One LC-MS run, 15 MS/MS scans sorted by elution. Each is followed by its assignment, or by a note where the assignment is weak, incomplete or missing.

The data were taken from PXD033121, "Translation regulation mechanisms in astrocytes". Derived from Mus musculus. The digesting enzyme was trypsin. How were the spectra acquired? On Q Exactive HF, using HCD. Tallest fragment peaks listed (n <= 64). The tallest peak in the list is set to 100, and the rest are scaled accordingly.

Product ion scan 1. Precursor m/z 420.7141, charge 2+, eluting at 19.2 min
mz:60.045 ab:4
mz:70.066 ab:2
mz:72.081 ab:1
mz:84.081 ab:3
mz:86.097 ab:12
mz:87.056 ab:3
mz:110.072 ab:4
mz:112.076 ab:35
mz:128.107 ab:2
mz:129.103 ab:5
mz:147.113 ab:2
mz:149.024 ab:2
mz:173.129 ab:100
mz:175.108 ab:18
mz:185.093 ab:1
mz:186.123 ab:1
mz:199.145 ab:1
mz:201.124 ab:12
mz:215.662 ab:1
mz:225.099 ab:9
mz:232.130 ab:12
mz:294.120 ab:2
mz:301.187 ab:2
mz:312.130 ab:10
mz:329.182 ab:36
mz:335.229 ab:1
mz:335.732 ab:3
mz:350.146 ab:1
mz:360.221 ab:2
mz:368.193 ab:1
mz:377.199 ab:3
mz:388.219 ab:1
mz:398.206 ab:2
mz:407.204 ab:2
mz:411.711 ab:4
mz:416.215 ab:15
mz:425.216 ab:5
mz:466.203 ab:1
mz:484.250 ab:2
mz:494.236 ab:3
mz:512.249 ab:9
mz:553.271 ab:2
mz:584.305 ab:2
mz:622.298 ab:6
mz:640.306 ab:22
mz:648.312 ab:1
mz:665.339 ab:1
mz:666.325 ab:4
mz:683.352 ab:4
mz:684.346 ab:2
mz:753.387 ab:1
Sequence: no confident match

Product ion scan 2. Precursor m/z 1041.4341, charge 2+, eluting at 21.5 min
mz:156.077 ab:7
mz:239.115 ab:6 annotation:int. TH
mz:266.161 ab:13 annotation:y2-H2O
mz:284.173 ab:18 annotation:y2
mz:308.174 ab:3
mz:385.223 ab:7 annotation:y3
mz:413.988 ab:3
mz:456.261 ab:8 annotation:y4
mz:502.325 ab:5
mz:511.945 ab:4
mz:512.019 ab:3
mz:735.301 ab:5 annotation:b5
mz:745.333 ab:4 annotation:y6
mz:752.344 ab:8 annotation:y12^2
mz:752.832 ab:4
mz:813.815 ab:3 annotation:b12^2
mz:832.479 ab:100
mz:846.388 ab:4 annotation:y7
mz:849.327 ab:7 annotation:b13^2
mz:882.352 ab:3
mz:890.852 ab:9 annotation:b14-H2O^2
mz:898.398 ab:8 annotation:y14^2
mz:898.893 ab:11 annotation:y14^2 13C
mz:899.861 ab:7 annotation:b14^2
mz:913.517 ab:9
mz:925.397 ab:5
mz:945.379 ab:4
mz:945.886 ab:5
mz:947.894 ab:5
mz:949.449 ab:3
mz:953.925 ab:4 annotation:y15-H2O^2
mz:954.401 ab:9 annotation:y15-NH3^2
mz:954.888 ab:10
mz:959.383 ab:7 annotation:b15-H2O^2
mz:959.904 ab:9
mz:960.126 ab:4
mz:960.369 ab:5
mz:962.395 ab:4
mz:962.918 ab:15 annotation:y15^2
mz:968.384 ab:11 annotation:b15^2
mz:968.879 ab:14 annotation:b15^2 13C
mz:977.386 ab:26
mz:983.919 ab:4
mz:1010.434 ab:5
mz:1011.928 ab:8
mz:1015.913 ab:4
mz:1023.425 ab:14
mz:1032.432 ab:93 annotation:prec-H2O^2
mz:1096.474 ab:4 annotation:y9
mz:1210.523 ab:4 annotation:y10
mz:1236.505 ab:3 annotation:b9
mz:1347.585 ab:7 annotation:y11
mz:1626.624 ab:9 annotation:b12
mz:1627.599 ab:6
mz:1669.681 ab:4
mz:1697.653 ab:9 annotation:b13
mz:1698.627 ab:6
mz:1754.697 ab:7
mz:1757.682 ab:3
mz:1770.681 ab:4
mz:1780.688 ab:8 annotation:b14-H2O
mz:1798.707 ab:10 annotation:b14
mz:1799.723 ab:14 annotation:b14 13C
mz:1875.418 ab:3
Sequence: (ac)-DEYERHNSYTC(cam)EATHK
Reliability: 0.85
Other candidates: n/a

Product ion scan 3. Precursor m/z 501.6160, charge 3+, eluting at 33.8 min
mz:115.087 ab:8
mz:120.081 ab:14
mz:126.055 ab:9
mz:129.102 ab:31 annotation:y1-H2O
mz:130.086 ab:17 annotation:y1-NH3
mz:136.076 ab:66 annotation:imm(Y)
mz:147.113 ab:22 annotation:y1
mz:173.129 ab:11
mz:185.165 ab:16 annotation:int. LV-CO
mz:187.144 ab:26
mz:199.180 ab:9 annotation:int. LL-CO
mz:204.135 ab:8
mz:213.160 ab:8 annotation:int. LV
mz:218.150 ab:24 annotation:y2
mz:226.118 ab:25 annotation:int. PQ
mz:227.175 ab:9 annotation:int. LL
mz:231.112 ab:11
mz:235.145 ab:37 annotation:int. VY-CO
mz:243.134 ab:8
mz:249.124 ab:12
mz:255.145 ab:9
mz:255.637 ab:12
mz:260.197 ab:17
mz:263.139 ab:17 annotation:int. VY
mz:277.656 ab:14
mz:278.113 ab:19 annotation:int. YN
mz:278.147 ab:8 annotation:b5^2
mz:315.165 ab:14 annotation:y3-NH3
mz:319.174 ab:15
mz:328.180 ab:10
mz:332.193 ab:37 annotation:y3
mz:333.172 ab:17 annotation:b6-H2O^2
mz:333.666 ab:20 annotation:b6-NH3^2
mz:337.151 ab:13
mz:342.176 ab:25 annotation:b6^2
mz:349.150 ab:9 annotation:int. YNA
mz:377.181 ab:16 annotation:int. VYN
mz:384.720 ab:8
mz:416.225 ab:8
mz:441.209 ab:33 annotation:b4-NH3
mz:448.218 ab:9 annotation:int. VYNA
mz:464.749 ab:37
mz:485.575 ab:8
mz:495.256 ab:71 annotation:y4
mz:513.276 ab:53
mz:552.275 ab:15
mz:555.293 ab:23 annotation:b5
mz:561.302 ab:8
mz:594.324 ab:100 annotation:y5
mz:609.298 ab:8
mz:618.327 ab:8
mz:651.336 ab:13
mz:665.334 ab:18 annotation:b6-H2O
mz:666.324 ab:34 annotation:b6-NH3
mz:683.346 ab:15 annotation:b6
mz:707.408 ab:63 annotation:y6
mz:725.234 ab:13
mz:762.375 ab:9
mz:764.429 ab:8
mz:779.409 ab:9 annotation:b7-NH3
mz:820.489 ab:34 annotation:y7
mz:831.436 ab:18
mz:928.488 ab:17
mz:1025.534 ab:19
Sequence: (cam)-QGKSPQLLVYNAK
Reliability: 0.50
Other candidates: QGK(cam)SPQLLVYNAK (0.20)

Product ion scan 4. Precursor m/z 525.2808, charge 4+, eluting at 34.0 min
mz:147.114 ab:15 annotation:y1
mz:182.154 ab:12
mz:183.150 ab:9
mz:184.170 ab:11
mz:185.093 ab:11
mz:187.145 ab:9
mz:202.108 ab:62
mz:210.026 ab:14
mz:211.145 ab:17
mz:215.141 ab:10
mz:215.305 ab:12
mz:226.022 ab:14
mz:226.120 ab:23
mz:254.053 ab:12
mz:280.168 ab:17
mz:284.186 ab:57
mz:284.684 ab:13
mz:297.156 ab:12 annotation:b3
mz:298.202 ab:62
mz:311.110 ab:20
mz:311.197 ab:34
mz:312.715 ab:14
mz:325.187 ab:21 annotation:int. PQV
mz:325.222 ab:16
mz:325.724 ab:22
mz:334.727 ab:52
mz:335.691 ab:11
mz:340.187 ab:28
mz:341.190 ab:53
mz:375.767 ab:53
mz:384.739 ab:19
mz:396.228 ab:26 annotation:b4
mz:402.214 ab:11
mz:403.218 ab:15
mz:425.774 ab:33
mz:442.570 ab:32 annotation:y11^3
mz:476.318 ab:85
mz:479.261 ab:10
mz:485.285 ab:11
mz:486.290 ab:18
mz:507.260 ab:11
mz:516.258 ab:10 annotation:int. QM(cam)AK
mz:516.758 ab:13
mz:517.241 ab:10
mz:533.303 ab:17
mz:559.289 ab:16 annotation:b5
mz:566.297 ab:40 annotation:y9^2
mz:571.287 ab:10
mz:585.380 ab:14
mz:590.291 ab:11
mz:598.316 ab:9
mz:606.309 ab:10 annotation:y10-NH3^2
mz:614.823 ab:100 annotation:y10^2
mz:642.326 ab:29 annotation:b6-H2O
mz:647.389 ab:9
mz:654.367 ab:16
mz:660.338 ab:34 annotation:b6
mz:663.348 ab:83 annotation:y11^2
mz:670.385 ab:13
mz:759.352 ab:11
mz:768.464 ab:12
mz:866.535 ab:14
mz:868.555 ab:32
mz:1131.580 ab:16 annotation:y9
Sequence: APQVYTIPPPKEQM(cam)AKDK
Reliability: 0.20
Other candidates: APQVYTIPPPKE(cam)QMAKDK (0.05); APQVYTIPPPKEQMAKD(cam)K (0.05)

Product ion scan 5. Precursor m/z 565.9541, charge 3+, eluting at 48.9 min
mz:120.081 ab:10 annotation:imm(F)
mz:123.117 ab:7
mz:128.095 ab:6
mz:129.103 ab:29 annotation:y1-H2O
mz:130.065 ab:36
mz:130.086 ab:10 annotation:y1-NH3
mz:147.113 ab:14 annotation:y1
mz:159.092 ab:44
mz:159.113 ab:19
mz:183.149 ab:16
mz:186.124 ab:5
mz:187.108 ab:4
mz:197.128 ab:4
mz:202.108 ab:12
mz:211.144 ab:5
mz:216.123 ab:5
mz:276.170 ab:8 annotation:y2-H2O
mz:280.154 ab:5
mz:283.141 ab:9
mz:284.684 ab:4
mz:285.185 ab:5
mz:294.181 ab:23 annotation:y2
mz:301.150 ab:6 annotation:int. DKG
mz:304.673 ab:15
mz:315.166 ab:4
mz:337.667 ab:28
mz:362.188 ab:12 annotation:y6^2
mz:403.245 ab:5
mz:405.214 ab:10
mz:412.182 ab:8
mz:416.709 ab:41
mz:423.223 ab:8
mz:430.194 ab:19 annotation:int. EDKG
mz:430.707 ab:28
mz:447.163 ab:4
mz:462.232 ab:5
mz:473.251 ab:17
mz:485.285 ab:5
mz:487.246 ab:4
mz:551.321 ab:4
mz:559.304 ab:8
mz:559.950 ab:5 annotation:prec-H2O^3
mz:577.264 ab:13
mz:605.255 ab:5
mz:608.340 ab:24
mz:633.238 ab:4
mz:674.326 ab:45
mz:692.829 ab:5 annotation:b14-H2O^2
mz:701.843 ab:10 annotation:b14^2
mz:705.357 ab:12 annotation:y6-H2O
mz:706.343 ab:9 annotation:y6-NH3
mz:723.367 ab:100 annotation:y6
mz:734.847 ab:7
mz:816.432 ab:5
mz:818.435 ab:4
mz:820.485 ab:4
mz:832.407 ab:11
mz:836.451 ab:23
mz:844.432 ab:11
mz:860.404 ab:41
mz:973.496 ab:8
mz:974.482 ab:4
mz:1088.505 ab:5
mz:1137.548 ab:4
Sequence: GTISPTSSLEEDKGFK
Reliability: 0.55
Other candidates: n/a

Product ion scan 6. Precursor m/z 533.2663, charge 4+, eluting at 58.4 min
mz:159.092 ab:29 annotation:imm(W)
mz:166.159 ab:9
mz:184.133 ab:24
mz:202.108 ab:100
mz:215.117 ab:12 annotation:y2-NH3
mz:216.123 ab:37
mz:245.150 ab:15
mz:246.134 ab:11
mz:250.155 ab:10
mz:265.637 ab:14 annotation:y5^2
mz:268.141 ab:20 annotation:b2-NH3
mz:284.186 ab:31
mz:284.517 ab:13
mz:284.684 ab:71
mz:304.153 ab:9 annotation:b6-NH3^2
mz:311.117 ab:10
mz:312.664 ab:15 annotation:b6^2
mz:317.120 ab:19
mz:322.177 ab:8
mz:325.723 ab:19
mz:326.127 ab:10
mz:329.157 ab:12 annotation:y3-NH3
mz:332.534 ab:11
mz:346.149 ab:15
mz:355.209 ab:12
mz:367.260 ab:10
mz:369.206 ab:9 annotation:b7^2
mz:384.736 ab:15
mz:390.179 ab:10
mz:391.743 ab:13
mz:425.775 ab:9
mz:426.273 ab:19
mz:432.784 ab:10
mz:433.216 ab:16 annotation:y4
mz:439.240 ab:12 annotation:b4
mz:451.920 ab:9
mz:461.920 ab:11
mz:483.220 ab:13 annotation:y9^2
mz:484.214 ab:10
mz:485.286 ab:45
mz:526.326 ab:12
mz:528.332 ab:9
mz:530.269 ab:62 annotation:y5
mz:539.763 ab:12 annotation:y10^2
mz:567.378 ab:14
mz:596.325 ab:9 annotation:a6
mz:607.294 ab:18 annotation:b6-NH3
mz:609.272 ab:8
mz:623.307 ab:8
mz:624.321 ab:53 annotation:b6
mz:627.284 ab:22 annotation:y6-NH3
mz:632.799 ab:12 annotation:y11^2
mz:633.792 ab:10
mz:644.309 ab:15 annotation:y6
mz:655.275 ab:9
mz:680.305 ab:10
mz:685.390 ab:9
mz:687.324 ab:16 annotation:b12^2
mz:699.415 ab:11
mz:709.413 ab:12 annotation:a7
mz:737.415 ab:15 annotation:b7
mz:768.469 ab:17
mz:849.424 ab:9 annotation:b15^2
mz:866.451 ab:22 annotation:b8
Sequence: QRPGQGLEWIGEINPSNGR + a sodium ion in place of a proton (+21.982 Da) (site open)
Reliability: 0.90
Other candidates: n/a

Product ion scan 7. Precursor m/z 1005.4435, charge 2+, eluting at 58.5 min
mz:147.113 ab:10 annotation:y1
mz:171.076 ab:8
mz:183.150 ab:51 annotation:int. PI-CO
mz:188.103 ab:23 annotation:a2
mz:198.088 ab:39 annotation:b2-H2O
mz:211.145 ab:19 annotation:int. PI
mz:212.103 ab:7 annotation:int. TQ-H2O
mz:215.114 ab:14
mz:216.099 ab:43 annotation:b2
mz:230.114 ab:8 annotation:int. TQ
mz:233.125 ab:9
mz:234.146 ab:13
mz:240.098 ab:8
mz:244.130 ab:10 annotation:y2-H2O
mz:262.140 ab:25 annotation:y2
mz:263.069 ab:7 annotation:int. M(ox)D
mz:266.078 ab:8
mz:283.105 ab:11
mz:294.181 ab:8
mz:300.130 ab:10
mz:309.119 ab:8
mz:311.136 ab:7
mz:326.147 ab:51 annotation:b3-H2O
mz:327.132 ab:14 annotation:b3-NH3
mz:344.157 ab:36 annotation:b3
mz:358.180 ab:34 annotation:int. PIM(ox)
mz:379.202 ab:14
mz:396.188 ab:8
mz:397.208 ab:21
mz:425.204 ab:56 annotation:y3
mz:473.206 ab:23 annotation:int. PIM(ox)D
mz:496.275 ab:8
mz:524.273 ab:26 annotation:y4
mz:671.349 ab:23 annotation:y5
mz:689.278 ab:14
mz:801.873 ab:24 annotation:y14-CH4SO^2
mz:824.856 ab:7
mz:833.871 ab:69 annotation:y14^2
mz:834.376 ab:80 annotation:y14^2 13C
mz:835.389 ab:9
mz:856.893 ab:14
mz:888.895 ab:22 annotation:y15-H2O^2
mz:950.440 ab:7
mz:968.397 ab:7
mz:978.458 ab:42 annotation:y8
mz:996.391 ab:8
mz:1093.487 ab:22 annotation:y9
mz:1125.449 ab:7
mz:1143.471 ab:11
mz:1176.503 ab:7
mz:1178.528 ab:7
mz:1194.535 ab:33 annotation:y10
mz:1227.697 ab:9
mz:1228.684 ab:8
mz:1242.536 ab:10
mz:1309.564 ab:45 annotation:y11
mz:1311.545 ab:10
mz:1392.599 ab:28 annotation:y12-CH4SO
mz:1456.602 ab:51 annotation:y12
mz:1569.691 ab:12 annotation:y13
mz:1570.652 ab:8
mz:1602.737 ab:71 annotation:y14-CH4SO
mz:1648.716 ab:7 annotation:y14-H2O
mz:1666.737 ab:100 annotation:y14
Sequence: NTQPIM(ox)DTDGSYFVYS(fo)K
Reliability: 0.90
Other candidates: n/a

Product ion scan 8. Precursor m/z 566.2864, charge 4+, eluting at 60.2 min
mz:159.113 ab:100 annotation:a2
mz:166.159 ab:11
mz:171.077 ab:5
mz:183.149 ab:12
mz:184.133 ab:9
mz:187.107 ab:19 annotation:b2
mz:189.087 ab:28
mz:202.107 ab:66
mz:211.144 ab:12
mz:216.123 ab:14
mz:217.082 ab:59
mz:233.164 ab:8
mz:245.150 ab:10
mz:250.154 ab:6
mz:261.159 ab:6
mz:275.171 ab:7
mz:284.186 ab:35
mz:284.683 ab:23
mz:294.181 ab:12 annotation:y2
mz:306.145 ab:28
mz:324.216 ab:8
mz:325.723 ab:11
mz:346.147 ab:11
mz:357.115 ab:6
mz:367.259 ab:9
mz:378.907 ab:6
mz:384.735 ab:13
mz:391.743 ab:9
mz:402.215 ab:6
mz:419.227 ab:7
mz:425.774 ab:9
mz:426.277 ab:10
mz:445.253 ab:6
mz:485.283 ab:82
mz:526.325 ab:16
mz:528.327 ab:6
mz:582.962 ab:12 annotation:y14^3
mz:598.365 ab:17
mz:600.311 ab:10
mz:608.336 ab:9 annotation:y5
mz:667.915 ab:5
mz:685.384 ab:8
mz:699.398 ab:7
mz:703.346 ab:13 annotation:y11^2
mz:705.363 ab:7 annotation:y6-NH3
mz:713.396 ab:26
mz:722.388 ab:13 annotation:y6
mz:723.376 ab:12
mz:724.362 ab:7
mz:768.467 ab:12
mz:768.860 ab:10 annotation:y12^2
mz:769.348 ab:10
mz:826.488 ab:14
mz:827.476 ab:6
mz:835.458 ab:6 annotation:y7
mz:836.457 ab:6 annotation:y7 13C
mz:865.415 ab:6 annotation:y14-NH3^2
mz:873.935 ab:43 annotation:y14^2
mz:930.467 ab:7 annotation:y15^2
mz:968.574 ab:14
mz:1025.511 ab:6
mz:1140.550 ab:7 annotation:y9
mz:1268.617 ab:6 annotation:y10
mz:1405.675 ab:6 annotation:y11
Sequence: SVSELPIMHQDW(kyn)LNGKEFK
Reliability: 0.85
Other candidates: n/a

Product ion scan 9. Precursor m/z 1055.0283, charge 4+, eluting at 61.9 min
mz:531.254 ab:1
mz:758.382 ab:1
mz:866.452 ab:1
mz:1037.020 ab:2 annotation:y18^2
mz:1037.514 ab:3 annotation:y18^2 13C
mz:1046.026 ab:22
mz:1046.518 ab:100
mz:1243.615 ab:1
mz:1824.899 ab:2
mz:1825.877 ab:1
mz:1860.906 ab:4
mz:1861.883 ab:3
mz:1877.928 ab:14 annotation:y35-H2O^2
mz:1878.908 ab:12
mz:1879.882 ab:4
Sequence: (fo)-MGIDISVLM(ox)GANIASEVAAEKFC(cam)ETTIGSKVMQNGLLFK
Reliability: 0.10
Other candidates: (fo)-M(ox)GIDISVLMGANIASEVAAEKFC(cam)ETTIGSKVMQNGLLFK (0.05); MGIDIS(fo)VLM(ox)GANIASEVAAEKFC(cam)ETTIGSKVMQNGLLFK (0.05)

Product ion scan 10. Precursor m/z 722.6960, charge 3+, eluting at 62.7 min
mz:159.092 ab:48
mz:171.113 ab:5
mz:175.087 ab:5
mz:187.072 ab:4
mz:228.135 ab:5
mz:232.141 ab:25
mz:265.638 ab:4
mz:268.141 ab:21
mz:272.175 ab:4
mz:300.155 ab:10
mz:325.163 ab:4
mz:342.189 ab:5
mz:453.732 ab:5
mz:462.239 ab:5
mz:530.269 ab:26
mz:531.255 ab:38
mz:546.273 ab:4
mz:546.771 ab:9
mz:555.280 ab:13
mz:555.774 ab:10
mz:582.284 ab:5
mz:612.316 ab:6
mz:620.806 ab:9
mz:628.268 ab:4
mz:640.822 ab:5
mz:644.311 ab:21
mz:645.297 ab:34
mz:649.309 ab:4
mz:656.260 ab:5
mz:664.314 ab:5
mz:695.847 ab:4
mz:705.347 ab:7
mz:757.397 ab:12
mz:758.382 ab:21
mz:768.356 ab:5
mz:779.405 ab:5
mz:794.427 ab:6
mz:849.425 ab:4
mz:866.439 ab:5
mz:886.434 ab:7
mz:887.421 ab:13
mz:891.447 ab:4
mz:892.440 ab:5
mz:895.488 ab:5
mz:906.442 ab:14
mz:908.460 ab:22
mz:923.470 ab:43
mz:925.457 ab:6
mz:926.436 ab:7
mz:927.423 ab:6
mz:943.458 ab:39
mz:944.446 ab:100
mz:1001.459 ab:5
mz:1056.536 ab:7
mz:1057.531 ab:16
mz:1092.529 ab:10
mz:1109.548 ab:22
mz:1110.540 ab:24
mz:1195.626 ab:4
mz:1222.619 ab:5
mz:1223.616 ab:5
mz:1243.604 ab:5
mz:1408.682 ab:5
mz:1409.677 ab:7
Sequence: no peptide assigned

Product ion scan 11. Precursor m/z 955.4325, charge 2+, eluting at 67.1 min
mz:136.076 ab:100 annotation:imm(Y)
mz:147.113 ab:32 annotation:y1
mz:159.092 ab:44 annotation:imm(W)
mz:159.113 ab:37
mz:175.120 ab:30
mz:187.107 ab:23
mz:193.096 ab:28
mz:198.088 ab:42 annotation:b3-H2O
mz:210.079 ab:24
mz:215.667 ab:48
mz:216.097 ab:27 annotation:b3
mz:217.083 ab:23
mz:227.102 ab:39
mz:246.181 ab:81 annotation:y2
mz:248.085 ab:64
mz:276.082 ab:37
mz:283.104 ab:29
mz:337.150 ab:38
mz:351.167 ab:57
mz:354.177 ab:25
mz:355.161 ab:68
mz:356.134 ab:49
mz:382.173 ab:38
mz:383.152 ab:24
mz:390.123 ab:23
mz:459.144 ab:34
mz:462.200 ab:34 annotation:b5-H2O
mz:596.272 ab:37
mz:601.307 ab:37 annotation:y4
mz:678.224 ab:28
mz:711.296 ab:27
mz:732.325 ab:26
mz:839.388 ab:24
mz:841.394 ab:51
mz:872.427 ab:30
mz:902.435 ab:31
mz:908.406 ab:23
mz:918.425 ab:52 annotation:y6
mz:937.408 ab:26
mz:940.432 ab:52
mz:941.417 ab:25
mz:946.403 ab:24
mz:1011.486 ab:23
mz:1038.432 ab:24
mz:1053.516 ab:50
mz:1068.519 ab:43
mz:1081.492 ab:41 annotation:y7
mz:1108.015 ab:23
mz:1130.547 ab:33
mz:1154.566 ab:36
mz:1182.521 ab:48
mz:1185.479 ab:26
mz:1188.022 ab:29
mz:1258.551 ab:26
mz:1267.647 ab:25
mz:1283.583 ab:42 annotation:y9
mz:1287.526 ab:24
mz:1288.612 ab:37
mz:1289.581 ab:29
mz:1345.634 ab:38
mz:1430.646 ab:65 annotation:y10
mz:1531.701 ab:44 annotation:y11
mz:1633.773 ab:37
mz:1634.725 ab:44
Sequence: ASGYTFTTYWMHW(diox)VK
Reliability: 0.85
Other candidates: n/a

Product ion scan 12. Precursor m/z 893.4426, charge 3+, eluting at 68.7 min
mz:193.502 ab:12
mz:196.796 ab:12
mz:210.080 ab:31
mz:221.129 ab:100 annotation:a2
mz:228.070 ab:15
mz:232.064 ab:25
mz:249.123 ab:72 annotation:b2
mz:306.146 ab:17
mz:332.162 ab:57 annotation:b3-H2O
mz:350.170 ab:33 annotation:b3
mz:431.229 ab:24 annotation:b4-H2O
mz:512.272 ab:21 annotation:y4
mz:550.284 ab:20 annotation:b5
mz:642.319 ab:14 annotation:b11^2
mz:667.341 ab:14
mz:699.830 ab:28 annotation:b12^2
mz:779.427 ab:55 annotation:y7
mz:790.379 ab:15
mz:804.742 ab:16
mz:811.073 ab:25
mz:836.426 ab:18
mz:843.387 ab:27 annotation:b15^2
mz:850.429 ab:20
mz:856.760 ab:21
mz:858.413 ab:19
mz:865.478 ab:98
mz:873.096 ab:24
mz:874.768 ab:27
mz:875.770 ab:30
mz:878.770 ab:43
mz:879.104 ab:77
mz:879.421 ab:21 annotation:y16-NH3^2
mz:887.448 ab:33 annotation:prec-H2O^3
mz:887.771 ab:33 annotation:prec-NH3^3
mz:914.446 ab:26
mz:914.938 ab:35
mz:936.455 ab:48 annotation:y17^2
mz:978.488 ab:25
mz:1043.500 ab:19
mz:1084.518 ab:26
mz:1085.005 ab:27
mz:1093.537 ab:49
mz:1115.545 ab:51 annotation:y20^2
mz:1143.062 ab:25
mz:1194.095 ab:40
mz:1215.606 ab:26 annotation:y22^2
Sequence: TFTVTEKPEVIDASELTPAVTTYK + a calcium ion in place of two protons (+37.947 Da) (site open)
Reliability: 0.40
Other candidates: n/a

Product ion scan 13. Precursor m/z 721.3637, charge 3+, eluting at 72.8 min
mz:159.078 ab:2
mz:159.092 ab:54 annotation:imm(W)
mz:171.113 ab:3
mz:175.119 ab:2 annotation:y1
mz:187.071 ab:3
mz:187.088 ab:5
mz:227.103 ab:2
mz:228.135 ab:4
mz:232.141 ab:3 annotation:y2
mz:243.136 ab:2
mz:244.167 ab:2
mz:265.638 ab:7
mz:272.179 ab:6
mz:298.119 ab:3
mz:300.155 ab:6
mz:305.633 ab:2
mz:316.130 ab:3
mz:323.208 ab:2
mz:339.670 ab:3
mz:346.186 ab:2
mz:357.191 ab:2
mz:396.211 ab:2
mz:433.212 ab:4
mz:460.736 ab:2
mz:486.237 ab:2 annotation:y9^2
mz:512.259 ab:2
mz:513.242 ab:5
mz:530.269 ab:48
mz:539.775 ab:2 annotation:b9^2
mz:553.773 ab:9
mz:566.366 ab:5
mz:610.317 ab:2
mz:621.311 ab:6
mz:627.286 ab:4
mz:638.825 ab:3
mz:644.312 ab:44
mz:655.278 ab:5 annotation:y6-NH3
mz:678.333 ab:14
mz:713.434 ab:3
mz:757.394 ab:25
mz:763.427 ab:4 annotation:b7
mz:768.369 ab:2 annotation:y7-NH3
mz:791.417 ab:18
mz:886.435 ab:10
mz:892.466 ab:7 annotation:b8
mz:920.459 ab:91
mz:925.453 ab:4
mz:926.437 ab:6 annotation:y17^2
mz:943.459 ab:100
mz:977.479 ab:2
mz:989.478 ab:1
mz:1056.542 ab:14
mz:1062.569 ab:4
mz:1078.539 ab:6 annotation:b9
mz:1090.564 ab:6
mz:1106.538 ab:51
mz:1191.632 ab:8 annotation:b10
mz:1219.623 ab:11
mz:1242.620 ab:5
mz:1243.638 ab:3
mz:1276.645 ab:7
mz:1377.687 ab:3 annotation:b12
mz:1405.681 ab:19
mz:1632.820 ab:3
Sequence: (+26)-QRPGQGLEWIGEINPNDGR
Reliability: 0.30
Other candidates: n/a

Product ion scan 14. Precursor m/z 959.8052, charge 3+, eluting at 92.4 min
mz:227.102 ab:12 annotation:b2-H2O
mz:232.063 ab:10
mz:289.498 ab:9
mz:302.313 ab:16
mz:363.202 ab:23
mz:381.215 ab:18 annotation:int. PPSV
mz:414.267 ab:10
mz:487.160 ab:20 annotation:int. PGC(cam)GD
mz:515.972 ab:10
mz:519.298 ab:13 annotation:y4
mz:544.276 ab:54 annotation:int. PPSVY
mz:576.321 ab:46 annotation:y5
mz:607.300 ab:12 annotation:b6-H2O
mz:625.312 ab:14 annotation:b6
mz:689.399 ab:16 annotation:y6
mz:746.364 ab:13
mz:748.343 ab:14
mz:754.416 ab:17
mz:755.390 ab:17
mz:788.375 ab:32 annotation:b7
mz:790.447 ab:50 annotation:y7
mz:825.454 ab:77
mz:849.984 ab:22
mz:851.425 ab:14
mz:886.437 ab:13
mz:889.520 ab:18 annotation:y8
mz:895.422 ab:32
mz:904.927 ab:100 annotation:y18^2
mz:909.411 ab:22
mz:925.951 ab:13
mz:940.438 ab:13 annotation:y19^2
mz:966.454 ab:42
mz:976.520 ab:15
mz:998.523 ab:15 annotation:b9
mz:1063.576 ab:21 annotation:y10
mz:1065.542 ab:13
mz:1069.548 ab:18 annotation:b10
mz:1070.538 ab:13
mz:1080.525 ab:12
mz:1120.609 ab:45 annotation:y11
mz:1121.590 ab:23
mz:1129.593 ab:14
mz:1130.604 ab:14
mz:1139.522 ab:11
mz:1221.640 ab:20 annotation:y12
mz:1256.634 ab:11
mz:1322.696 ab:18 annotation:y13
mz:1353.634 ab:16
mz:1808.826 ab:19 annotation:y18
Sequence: (ac)-TTPPSVYPLAPGC(cam)GDTTGSSVTLGC(cam)LVK
Reliability: 0.30
Other candidates: n/a

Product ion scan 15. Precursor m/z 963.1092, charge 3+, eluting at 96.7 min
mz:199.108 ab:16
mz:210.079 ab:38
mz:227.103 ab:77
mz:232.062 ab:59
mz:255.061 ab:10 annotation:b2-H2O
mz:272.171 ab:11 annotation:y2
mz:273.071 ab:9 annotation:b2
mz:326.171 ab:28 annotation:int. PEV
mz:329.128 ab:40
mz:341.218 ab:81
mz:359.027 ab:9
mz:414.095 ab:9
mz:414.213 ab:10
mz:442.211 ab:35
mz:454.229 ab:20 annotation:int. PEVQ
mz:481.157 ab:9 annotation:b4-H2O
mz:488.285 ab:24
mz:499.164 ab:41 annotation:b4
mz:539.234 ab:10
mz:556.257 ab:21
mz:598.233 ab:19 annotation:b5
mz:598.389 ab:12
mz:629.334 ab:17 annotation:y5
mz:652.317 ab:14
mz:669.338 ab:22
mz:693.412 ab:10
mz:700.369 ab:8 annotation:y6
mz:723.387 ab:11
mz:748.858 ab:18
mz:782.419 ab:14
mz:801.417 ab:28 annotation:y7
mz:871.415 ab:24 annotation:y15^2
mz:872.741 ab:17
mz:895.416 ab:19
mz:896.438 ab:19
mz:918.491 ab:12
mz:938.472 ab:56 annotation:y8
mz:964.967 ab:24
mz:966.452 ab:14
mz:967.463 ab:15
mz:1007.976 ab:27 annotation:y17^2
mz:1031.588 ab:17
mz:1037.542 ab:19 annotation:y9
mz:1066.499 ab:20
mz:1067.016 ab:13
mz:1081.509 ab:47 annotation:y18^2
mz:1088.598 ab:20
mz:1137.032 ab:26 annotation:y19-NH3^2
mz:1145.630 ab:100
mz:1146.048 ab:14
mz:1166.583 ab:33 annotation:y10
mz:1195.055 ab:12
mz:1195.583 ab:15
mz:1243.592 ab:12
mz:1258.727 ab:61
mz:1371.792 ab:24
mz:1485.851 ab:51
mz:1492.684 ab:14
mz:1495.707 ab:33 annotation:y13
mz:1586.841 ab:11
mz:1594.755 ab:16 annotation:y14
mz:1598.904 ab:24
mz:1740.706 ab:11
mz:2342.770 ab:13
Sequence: (ac)-DDPEVQFSWFVDDVEVHTAQTQPR
Reliability: 0.75
Other candidates: n/a